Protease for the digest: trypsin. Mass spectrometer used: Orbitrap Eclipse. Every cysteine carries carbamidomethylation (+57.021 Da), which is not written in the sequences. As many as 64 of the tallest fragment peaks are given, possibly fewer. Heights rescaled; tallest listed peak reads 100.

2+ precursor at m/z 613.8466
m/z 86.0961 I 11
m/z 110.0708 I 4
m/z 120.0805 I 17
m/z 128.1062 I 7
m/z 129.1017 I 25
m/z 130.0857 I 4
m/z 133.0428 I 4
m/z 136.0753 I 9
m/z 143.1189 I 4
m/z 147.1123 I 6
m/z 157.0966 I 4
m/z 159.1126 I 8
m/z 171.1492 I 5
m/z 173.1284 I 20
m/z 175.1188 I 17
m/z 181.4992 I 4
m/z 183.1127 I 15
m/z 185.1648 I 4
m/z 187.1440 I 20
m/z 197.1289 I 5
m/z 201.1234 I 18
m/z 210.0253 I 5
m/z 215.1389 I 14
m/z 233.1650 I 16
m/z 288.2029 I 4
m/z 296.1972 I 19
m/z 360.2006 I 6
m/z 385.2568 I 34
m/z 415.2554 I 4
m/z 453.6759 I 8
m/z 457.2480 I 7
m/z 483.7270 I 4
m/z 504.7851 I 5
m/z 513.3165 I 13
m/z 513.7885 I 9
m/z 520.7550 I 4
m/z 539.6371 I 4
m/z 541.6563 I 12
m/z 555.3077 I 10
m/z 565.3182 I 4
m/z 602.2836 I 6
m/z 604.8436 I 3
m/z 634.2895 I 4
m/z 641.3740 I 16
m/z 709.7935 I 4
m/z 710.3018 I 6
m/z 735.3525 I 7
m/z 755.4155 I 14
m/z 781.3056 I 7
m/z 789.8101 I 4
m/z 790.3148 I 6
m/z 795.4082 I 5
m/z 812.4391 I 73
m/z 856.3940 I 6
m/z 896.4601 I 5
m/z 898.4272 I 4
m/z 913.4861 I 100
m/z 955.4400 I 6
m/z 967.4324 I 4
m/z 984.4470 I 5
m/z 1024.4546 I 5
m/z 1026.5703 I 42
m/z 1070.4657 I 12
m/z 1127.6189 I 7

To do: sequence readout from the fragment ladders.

The precursor ion (m/z 613.8466, charge 2+) has a neutral mass of 1225.679 Da.

For the y series, read from the C-terminus and start from water plus a proton (19.018):
y1 175.1188: +156.1010 = R
y2 288.2029: +113.0841 = L/I
y3 385.2568: +97.0539 = P
y4 513.3165: +128.0597 = Q
y5 641.3740: +128.0575 = Q
y6 755.4155: +114.0415 = N
y7 812.4391: +57.0236 = G
y8 913.4861: +101.0470 = T
y9 1026.5703: +113.0842 = L/I
y10 1127.6189: +101.0486 = T
End of the y ladder to MH+: 99.07 = V

Series: b; read from: N-terminus; start: a proton (1.007):
b2 201.1234: +200.1161 = perhaps L/I + S, or T + V (order unknown)
b4 415.2554: +214.1320 = perhaps L/I + T (order unknown)

The assignment is VTLTGNQQPLR, and calculation gives its mass as 1225.678 Da. Telling L from I takes more than these masses.

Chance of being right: 0.99
Assignments:
- 913.49: y8
- 812.44: y7
- 1026.57: y9
- 385.26: y3
- 173.13: a2
- 187.14: internal TL-CO
- 296.20: b3-H2O
- 201.12: b2
- 175.12: y1
- 641.37: y5
- 183.11: b2-H2O
- 755.42: y6
- 215.14: internal TL
- 513.32: y4
- 86.10: immonium L/I
- 555.31: y10-H2O++
- 513.79: y9++
- 1127.62: y10
- 457.25: y8++
- 795.41: y7-NH3
- 197.13: internal TL-H2O
- 504.79: y9-H2O++
- 896.46: y8-NH3
- 288.20: y2
- 415.26: b4
- 604.84: p-H2O++